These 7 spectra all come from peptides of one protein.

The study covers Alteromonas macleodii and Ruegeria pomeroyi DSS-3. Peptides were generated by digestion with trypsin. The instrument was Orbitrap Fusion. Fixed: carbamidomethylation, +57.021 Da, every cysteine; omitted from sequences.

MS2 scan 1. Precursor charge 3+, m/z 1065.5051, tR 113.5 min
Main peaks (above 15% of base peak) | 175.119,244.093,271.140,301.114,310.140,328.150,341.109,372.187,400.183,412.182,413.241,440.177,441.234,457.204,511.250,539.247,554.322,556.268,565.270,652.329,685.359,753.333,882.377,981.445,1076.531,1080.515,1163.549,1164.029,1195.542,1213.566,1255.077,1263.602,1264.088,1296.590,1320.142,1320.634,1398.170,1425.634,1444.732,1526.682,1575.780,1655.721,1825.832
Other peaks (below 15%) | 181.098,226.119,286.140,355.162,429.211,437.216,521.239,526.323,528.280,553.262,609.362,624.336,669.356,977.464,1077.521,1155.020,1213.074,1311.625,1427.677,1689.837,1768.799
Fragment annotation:
- y(1), 175.119
- int. NE, 244.093
- b(3), 271.140
- int. EGV, 286.140
- int. GNE, 301.114
- a(4), 372.187
- b(4), 400.183
- a(5), 429.211
- y(3), 437.216
- b(5)-17, 440.177
- b(5), 457.204
- a(6), 528.280
- b(6)-17, 539.247
- b(6), 556.268
- y(4), 565.270
- b(7)-17, 652.329
- b(7), 669.356
- b(13)^2+, 685.359
- y(6), 753.333
- y(7), 882.377
- y(17)^2+, 977.464
- y(8), 981.445
- y(9), 1080.515
- y(20)-17^2+, 1155.020
- y(10), 1195.542
- y(21)^2+, 1213.074
- y(21)^2+ 13C, 1213.566
- y(22)-17^2+, 1255.077
- y(11), 1296.590
- y(23)-17^2+, 1311.625
- y(23)^2+, 1320.142
- y(23)^2+ 13C, 1320.634
- y(25)^2+, 1398.170
- y(12), 1425.634
- y(13), 1526.682
- y(14), 1655.721
- y(15), 1768.799
- y(16), 1825.832
First choice: VGNEGVITVEENKGLETETDVVEGMQFDR, confident, 99%
Apparently also in the isolation window: PTEILMPALSPTMEEGTLAK, 2+, precursor 1065.04. Ions: b(3) 328.150, b(4) 441.234, b(5) 554.322, y(10) 1076.531, y(14) 1444.732, y(15) 1575.780

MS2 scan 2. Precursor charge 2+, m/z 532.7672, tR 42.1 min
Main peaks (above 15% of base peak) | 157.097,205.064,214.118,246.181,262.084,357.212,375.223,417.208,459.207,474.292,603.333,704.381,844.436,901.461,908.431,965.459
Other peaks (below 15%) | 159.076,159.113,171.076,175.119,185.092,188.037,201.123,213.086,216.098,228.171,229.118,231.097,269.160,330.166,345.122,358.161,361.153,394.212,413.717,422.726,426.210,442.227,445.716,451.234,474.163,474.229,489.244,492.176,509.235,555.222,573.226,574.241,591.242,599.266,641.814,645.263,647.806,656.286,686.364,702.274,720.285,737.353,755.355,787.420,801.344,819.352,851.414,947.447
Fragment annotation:
- b(2), 157.097
- int. EV-28, 201.123
- int. GM[+15.9949], 205.064
- int. TE-18, 213.086
- b(3), 214.118
- y(2)-18, 228.171
- int. EV, 229.118
- int. TE, 231.097
- y(2), 246.181
- int. GGM[+15.9949], 262.084
- int. TEV, 330.166
- y(3)-18, 357.212
- int. EVE, 358.161
- b(4), 361.153
- y(3), 375.223
- y(7)-64^2+, 394.212
- y(7)-18^2+, 417.208
- y(7)^2+, 426.210
- y(8)-18^2+, 445.716
- int. TEVE, 459.207
- y(9)-18^2+, 474.229
- y(4), 474.292
- b(6)-18, 573.226
- b(6), 591.242
- y(5), 603.333
- y(6)-18, 686.364
- y(6), 704.381
- b(8)-64, 755.355
- y(7)-64, 787.420
- b(8)-18, 801.344
- b(8), 819.352
- y(8)-64, 844.436
- y(7), 851.414
- y(9)-64, 901.461
- y(8), 908.431
- y(9)-18, 947.447
- y(9), 965.459
First choice: VGGM[+15.9949]TEVEVK, confident, 99%

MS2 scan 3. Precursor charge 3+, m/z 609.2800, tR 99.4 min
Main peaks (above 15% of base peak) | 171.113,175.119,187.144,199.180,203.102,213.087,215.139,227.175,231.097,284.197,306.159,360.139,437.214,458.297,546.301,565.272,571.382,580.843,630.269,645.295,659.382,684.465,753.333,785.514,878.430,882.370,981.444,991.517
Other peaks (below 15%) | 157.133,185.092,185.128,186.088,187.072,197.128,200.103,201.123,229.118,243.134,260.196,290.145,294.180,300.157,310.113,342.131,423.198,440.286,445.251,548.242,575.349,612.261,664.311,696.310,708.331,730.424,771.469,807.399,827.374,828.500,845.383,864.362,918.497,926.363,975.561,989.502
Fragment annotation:
- b(2), 171.113
- y(1), 175.119
- y(2), 290.145
- b(3), 300.157
- y(3), 437.214
- y(4)-17, 548.242
- y(4), 565.272
- y(5), 696.310
- y(6), 753.333
- b(8)-18, 827.374
- b(8), 845.383
- y(7)-18, 864.362
- y(7), 882.370
- y(8), 981.444
First choice: GLETETDVVEGMQFDR, confident, 99%
Apparently also in the isolation window: TEEAQALGGGQTLIPTLK, 3+, precursor 609.67. Ions: b(2) 231.097, y(2) 260.196, b(3) 360.139, y(4) 458.297, y(5) 571.382, b(6) 630.269, y(6) 684.465, y(7) 785.514

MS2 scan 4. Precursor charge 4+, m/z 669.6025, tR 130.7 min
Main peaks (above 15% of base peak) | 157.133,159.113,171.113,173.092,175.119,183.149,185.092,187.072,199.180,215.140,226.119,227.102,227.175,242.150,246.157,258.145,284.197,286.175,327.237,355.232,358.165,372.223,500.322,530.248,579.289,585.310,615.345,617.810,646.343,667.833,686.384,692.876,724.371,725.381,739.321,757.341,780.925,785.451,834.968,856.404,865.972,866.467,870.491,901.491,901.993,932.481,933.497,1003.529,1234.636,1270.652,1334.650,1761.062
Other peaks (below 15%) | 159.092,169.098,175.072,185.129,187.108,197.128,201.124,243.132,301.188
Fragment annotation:
- int. AL-28, 157.133
- int. SV-28, 159.113
- int. SV-18, 169.098
- int. VA, 171.113
- b(2), 173.092
- int. SS, 175.072
- int. AL, 185.129
- int. DA, 187.072
- int. SV, 187.108
- int. IT-18, 197.128
- int. LL-28, 199.180
- int. IT, 215.140
- int. PQ, 226.119
- int. LL, 227.175
- y(4)-17^2+, 242.150
- int. LE, 243.132
- y(2)-17, 258.145
- int. GLL, 284.197
- b(3), 286.175
- int. AGLL, 355.232
- y(3), 372.223
- y(4), 500.322
- b(5), 530.248
- y(5), 615.345
- y(12)^2+, 667.833
- y(6), 686.384
- y(13)^2+, 724.371
- b(8)-18, 757.341
- y(14)^2+, 780.925
- y(7), 785.451
- b(9)-18, 856.404
- y(16)^2+, 865.972
- y(16)^2+ 13C, 866.467
- y(17)^2+, 901.491
- y(8), 932.481
- y(9), 1003.529
- y(12), 1334.650
First choice: TALEDASSVAGLLITTEAM[+15.9949]VADKPQK, confident, 99%

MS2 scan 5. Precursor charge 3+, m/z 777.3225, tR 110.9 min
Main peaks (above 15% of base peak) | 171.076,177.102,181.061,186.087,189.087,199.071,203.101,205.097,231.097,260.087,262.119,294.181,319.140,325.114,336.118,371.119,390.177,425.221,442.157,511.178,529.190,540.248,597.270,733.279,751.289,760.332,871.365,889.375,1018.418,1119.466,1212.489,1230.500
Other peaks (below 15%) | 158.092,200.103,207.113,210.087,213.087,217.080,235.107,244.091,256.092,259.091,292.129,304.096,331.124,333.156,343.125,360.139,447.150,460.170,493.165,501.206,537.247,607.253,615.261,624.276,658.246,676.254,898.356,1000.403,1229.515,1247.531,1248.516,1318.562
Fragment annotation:
- int. NA-28, 158.092
- int. FG-28, 177.102
- int. NA, 186.087
- a(2), 189.087
- b(2)-18, 199.071
- int. AQ, 200.103
- int. TE-28, 203.101
- int. FG, 205.097
- int. SF-28, 207.113
- int. TE-18, 213.087
- b(2), 217.080
- int. TE, 231.097
- int. SF, 235.107
- int. GDA, 244.091
- b(3)-18, 256.092
- int. EE, 259.091
- int. SGD, 260.087
- int. FN, 262.119
- int. SFG, 292.129
- y(2), 294.181
- int. GDM, 304.096
- int. GFN, 319.140
- int. SGDA, 331.124
- int. FNA, 333.156
- int. YGD, 336.118
- int. TEE, 360.139
- b(4)-18, 371.119
- int. GFNA, 390.177
- y(3), 425.221
- b(5)-18, 442.157
- b(5), 460.170
- b(6)-18, 529.190
- y(4), 540.248
- y(5), 597.270
- y(10)-18^2+, 615.261
- b(7)-18, 676.254
- b(8)-18, 733.279
- b(8), 751.289
- y(6), 760.332
- y(7)-18, 871.365
- y(7), 889.375
- b(9), 898.356
- y(8)-18, 1000.403
- y(8), 1018.418
- y(9), 1119.466
- y(10)-18, 1229.515
- y(10)-17, 1230.500
- y(10), 1247.531
- y(11), 1318.562
First choice: ESGDASFGFNAQTEEYGDMFK, confident, 99%

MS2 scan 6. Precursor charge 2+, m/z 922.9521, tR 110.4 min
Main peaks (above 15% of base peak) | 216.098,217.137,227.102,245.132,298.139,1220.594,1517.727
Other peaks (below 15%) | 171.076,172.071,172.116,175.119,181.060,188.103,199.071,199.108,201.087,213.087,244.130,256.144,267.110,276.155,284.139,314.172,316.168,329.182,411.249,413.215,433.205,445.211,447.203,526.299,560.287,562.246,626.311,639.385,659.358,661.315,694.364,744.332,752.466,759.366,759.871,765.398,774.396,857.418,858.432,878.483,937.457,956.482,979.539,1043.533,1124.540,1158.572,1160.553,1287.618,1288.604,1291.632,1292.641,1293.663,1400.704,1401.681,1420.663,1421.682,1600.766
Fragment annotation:
- a(2), 217.137
- b(2), 245.132
- y(2), 276.155
- b(3), 316.168
- y(3), 413.215
- b(4), 445.211
- y(4), 526.299
- y(5), 639.385
- y(6), 752.466
- y(14)^2+, 857.418
- y(8), 1043.533
- y(9), 1158.572
- y(10), 1287.618
- y(11), 1400.704
- y(13), 1600.766
First choice: MIAELEDCMILLHEK, confident, 99%
Apparently also in the isolation window: TNIPEAPWYIVEGNDK, 2+, precursor 923.45. Ions: b(2) 216.098, b(3) 329.182, y(4) 433.205, y(5) 562.246, b(6) 626.311, y(6) 661.315, y(7) 774.396, y(8) 937.457, y(10) 1220.594, y(11) 1291.632, y(13) 1517.727

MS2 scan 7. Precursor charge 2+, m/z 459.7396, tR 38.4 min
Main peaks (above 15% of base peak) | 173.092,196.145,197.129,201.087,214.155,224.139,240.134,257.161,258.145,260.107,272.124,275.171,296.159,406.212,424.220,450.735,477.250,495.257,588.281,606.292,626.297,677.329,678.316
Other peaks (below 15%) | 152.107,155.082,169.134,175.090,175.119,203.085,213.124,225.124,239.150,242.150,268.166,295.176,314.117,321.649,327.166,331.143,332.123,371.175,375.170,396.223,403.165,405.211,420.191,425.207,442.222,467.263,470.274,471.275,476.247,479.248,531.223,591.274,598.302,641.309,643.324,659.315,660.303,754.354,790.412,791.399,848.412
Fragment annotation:
- int. AE-28, 173.092
- int. AM-28, 175.090
- int. AE, 201.087
- int. AM, 203.085
- a(2), 214.155
- b(2)-18, 224.139
- b(2)-17, 225.124
- b(2), 242.150
- y(2)-18, 257.161
- y(2)-17, 258.145
- int. MQ, 260.107
- int. AEA, 272.124
- y(2), 275.171
- b(3)-18, 295.176
- b(3)-17, 296.159
- int. AMQ, 331.143
- int. AEAM, 403.165
- y(3), 406.212
- b(4)-18, 424.220
- b(4)-17, 425.207
- prec-18^2+, 450.735
- y(4), 477.250
- b(5)-18, 495.257
- y(5)-18, 588.281
- y(5), 606.292
- b(6)-18, 626.297
- y(6)-18, 659.315
- y(6)-17, 660.303
- y(6), 677.329
- b(7)-18, 754.354
- y(7), 790.412
First choice: QIAEAMQK, confident, 99%

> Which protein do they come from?
Chaperonin GroEL (groEL, Q5LV15, Ruegeria pomeroyi).

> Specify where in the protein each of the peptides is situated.
QIAEAMQK (161-168), VGNEGVITVEENKGLETETDVVEGMQFDR (169-197), GLETETDVVEGMQFDR (182-197), MIAELEDCMILLHEK (211-225), VGGMTEVEVK (381-390), ESGDASFGFNAQTEEYGDMFK (471-491), TALEDASSVAGLLITTEAMVADKPQK (503-528).

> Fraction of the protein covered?
109 of 546 amino acid residues (20%).